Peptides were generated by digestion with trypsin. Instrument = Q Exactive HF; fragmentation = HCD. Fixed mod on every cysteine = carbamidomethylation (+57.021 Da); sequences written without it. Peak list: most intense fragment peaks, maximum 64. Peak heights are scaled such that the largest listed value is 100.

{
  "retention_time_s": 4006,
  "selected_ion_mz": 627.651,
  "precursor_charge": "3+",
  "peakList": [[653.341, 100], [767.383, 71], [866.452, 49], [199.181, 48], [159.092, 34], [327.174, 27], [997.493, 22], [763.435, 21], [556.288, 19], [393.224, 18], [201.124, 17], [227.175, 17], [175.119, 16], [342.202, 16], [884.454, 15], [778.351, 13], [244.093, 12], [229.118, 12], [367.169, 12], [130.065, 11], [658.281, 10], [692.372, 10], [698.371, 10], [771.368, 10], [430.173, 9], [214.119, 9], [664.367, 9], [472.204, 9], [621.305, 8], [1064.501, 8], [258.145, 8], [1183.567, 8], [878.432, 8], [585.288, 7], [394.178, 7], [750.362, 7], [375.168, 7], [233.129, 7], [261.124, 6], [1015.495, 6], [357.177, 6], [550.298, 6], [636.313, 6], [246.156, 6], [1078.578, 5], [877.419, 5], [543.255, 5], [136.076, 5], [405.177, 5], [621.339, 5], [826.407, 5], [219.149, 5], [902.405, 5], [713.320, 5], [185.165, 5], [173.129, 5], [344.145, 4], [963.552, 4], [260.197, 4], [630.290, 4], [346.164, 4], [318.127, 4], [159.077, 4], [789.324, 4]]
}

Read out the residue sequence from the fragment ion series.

The precursor has m/z 627.651 and charge 3+, which gives a neutral mass of 1879.931 Da.

y ions in order from the C-terminus, measured from water plus a proton (19.018):
y1 175.119: +156.101 = R
y2 246.156: +71.037 = A
y3 393.224: +147.068 = F
y4 556.288: +163.064 = Y
y5 653.341: +97.053 = P
y6 767.383: +114.042 = N
y7 866.452: +99.069 = V
y8 997.493: +131.041 = M
y9 1183.567: +186.074 = W
Intact peptide (MH+) less the final y ion: 697.37 = a gap of unknown composition

b ions, from the N-terminus, starting at a proton (1.007):
b2 227.175: +226.168 = possibly L/I + L/I
b3 342.202: +115.027 = D
b 698.371: +356.169 = a gap of unknown composition
b 884.454: +186.083 = W
b 1015.495: +131.041 = M

Partial sequence: (226.168 Da)D(356.169 Da)WMVNPYFAR.

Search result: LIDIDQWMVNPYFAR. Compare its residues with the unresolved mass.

The gap of 226.168 is LI, calculated 226.168.
The gap of 356.169 is IDQ, calculated 356.170.
The whole peptide comes to 1879.929 Da, against 1879.931 measured.

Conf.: near certain, 99%
Ions assigned:
175.119 → y1 +R
246.156 → y2 +A
393.224 → y3 +F
556.288 → y4 +Y
653.341 → y5 +P
327.174 → y5^2+
767.383 → y6 +N
866.452 → y7 +V
997.493 → y8 +M
1183.567 → y9 +W
227.175 → b2 +LI
342.202 → b3 +D
698.371 → b6 +IDQ
884.454 → b7 +W
1015.495 → b8 +M
636.313 → y5-NH3
750.362 → y6-NH3
199.181 → a2
201.124 → int ID-CO
214.119 → int VN
229.118 → int ID
233.129 → int PY-CO
244.093 → int DQ
261.124 → int PY
318.127 → int WM
344.145 → int DID
357.177 → int IDQ
375.168 → int NPY
430.173 → int DQW
472.204 → int DIDQ
543.255 → int IDQW
136.076 → imm. Y
159.092 → imm. W